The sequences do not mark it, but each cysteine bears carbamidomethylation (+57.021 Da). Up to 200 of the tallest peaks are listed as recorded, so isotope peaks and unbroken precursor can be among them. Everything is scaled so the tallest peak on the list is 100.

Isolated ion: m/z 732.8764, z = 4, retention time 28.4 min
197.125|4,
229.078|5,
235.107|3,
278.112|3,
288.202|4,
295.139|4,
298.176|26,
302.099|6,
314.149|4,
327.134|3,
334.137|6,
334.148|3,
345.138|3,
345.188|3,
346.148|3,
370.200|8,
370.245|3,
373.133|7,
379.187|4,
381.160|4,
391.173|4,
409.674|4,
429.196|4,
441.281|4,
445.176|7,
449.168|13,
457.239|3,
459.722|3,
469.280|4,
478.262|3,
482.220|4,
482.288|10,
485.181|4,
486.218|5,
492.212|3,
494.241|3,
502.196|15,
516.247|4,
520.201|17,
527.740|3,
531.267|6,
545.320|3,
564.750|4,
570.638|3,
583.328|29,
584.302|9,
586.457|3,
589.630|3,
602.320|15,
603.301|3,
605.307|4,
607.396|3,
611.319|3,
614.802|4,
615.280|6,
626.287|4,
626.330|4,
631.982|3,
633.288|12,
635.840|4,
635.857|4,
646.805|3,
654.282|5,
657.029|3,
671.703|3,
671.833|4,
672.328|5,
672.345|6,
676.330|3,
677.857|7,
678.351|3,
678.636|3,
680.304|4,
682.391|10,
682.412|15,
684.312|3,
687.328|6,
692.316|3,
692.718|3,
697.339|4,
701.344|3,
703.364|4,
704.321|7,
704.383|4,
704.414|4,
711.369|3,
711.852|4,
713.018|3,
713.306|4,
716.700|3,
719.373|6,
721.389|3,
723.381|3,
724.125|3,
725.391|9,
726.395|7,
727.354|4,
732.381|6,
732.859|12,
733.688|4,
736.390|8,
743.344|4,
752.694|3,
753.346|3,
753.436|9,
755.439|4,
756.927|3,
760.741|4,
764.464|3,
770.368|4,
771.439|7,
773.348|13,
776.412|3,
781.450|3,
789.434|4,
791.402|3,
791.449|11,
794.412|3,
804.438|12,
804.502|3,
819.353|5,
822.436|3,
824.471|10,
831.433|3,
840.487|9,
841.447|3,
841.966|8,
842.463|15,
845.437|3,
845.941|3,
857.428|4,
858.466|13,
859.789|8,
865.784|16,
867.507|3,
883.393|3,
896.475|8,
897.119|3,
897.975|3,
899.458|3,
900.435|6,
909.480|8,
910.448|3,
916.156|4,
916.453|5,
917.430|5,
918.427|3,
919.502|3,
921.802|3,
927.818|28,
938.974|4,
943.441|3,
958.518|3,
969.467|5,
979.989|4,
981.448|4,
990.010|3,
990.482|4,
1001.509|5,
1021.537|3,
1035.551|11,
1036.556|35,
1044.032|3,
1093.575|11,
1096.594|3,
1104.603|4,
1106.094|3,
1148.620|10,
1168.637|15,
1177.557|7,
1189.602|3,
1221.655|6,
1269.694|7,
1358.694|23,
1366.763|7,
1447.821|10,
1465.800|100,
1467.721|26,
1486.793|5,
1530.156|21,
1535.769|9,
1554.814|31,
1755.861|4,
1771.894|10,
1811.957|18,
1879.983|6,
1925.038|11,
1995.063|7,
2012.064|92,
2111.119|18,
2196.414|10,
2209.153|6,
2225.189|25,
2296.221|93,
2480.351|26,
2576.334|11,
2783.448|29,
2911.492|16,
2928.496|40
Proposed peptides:
1) FGEDALANVSIEKPVHQGPDAAVTGHIR: firm, 99%
Calculated mass: 2927.4890 Da
Protein match: Coatomer subunit beta (Copb1, Q9JIF7)
Annotation: 288.202 y2, 302.099 internal-GED, 334.137 b3, 373.133 internal-GEDA, 429.196 internal-EDAL, 449.168 b4, 482.288 y4, 492.212 a5, 502.196 b5-H2O, 520.201 b5, 583.328 y5, 602.320 y12-H2O(2+), 611.319 y12(2+), 615.280 b6-H2O, 633.288 b6, 676.330 a7, 682.391 y6, 704.321 b7, 704.383 y20(3+), 753.436 y7, 824.471 y8, 841.966 y16(2+), 842.463 y16(2+) 13C, 845.437 b16-H2O(2+), 845.941 b16-H2O(2+) 13C, 865.784 y25(3+), 897.975 y17-NH3(2+), 909.480 b17-H2O(2+), 917.430 b9, 918.427 b9 13C, 927.818 y27(3+), 1036.556 y10, 1044.032 b20-H2O(2+), 1093.575 y11, 1148.620 y22(2+), 1221.655 y12, 1358.694 y13, 1554.814 y15, 1811.957 y17, 1925.038 y18, 1995.063 y19-NH3, 2012.064 y19, 2111.119 y20, 2225.189 y21, 2296.221 y22, 2480.351 y24, 2928.496 prec

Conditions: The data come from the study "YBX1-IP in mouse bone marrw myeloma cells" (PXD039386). Sample species: Mus musculus. Conditions of this sample: material: bone marrow myeloma cells; treatment: immunoprecipitation with anti-YBX1 antibody; extract: YBX1 immunoprecipitate, in-gel trypsin digest. The digestion used trypsin. Fragment spectra were generated by CID and measured on Q Exactive HF.